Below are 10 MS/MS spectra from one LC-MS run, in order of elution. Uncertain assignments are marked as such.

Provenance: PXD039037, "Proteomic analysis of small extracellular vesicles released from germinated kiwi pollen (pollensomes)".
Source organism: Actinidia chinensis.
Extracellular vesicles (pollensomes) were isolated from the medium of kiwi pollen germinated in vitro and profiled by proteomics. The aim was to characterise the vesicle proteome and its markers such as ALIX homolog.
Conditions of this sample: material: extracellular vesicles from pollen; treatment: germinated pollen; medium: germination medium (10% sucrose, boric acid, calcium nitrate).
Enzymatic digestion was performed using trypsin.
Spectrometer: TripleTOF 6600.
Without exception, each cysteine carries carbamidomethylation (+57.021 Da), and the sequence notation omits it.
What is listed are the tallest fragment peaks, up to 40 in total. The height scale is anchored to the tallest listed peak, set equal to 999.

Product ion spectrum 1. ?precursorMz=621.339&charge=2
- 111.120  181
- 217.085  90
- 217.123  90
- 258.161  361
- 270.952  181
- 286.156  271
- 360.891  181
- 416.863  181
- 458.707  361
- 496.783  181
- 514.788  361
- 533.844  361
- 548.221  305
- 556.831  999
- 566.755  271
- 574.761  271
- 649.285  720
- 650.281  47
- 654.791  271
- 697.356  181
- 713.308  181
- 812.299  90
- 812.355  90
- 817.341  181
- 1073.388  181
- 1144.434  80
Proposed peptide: unknown
Neutral mass: 1240.663 Da

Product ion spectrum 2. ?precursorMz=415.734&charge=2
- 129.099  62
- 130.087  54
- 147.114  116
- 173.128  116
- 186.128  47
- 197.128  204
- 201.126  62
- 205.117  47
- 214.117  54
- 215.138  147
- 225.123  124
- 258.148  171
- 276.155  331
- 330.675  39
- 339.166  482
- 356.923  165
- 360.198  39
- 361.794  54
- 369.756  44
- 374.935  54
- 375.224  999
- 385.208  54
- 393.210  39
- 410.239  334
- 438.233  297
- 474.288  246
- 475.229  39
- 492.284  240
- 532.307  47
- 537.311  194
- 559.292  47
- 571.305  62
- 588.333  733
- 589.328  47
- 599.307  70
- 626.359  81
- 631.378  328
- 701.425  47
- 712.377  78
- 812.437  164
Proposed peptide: ELNVVEK [near certain, 98%]
Modifications: none
Bonds covered: 6 of 6
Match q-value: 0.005
Neutral mass: 829.453 Da
Peak assignments:
m/z 147.11: y1
m/z 276.16: y2
m/z 375.22: y3
m/z 474.29: y4
m/z 588.33: y5
m/z 701.43: y6
m/z 130.09: y1-NH3
m/z 258.15: y2-H2O
m/z 571.31: y5-NH3
m/z 225.12: b2-H2O
m/z 339.17: b3-H2O
m/z 438.23: b4-H2O
m/z 537.31: b5-H2O
m/z 215.14: a2
m/z 214.12: internal NV

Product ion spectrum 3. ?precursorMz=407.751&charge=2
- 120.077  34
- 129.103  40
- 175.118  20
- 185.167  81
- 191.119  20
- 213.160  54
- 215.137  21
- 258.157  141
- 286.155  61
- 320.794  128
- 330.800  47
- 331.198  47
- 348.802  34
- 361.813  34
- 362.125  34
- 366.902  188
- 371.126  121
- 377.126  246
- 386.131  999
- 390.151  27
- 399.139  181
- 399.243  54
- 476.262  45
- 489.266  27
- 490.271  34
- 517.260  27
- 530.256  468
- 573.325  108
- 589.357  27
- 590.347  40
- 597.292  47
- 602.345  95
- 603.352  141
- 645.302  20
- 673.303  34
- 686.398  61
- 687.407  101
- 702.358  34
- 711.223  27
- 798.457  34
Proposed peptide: KPLFPGR [likely, 75%]; or none of these [long shot, 25%]
Neutral mass: 813.487 Da
Peak assignments:
m/z 175.12: y1
m/z 476.26: y4
m/z 589.36: y5
m/z 686.40: y6
m/z 399.24: prec-NH3++

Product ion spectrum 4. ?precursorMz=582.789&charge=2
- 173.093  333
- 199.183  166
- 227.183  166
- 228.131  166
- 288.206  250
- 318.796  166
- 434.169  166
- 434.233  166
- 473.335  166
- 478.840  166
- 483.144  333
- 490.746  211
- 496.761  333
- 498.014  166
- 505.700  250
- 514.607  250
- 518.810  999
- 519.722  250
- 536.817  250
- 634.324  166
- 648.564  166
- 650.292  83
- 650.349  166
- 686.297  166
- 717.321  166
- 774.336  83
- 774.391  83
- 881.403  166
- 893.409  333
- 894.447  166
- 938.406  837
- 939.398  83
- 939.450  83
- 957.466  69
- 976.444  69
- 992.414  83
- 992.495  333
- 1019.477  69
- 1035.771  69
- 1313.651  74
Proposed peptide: TAVMDNVTSAR [toss-up, 60%]; or none of these [toss-up, 40%]
Neutral mass: 1163.563 Da
Peak assignments:
m/z 434.23: y4
m/z 893.41: y8
m/z 992.50: y9
m/z 173.09: b2

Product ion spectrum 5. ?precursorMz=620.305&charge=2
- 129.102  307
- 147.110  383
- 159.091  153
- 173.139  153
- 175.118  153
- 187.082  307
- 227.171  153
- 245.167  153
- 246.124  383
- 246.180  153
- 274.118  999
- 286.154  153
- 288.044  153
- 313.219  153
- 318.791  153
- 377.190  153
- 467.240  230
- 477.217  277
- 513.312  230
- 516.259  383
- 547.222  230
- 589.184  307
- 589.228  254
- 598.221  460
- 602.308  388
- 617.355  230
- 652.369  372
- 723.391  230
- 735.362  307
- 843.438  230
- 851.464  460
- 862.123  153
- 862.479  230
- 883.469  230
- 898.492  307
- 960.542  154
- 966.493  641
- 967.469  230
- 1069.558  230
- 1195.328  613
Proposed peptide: SWDQAGSVYVK [very likely, 95%]
Modifications: none
Bonds covered: 6 of 10
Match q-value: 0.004
Neutral mass: 1238.595 Da
Peak assignments:
m/z 147.11: y1
m/z 246.18: y2
m/z 652.37: y6
m/z 723.39: y7
m/z 851.46: y8
m/z 966.49: y9
m/z 274.12: b2
m/z 129.10: y1-H2O
m/z 246.12: a2
m/z 159.09: imm(W)

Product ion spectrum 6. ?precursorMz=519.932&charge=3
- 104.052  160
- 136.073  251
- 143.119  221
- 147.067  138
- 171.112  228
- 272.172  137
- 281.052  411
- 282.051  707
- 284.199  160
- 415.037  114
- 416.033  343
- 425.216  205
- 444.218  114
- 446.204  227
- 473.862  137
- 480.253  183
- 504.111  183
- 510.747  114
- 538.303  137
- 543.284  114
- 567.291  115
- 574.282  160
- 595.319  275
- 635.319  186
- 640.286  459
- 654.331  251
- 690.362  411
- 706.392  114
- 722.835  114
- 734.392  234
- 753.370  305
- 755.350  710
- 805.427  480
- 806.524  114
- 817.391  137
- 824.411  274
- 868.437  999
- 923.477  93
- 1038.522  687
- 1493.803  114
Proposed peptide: IFTHEIYSSYAAR [likely, 75%]; or none of these [long shot, 25%]
Neutral mass: 1556.774 Da
Peak assignments:
m/z 480.25: y4
m/z 567.29: y5
m/z 654.33: y6
m/z 817.39: y7
m/z 722.84: y12++
m/z 136.07: imm(Y)

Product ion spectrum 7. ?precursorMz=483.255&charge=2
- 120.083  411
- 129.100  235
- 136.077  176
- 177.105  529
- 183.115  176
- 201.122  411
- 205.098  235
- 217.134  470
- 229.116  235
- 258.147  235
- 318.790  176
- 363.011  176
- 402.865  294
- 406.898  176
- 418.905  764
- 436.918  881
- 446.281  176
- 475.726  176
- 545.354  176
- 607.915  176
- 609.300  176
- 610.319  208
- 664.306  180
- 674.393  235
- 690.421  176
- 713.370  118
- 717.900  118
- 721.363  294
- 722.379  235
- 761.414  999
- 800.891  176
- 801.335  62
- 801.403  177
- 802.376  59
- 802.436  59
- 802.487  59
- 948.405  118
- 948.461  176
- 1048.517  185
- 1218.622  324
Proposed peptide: GFSEVIWK [toss-up, 60%]; or none of these [toss-up, 40%]
Neutral mass: 964.495 Da
Peak assignments:
m/z 446.28: y3
m/z 545.35: y4
m/z 674.39: y5
m/z 761.41: y6
m/z 205.10: b2
m/z 801.40: b7-H2O
m/z 177.11: a2
m/z 120.08: imm(F)

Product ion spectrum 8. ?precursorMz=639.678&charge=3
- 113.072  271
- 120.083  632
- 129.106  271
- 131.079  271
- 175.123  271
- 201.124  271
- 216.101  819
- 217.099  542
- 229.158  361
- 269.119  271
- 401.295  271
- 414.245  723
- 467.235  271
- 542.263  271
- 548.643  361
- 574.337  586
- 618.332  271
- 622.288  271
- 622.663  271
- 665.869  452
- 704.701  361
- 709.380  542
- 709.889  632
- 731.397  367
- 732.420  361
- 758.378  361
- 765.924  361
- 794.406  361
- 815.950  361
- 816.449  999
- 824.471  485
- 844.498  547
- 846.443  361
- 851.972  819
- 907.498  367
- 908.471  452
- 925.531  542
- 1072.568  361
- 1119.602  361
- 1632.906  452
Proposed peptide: NTATLSGSLFTLHASQIR [very likely, 90%]
Modifications: none
Bonds covered: 7 of 17
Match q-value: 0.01
Neutral mass: 1916.012 Da
Peak assignments:
m/z 175.12: y1
m/z 574.34: y5
m/z 824.47: y7
m/z 925.53: y8
m/z 1072.57: y9
m/z 815.95: y15++
m/z 216.10: b2
m/z 907.50: y8-H2O
m/z 269.12: b3-H2O
m/z 120.08: imm(F)

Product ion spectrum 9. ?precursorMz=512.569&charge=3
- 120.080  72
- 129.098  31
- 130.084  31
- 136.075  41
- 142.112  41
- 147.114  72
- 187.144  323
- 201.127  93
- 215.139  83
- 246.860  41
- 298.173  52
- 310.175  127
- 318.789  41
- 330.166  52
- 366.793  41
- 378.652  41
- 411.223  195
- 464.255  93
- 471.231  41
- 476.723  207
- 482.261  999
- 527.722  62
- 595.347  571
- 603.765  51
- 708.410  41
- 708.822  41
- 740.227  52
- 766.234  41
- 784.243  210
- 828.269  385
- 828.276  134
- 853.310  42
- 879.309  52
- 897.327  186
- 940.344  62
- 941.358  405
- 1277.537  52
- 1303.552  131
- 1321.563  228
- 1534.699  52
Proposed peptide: KADNSEDFFAYKT [long shot, 25%]; or none of these [likely, 75%]
Neutral mass: 1534.685 Da
Peak assignments:
m/z 411.22: y3
m/z 482.26: y4
m/z 527.72: b9++
m/z 708.82: b12++
m/z 464.26: y4-H2O
m/z 120.08: imm(F)
m/z 136.08: imm(Y)

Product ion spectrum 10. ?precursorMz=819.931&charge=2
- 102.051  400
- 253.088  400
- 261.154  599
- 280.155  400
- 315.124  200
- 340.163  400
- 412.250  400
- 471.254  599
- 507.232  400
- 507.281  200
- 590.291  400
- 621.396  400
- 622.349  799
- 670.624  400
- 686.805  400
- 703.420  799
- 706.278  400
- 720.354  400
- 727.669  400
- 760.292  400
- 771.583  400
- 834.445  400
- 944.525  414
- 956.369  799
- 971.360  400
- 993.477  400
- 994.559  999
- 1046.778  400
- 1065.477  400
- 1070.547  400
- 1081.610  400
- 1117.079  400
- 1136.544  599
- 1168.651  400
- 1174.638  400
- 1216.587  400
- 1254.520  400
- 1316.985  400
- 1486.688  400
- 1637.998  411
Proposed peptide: unassigned
Neutral mass: 1637.847 Da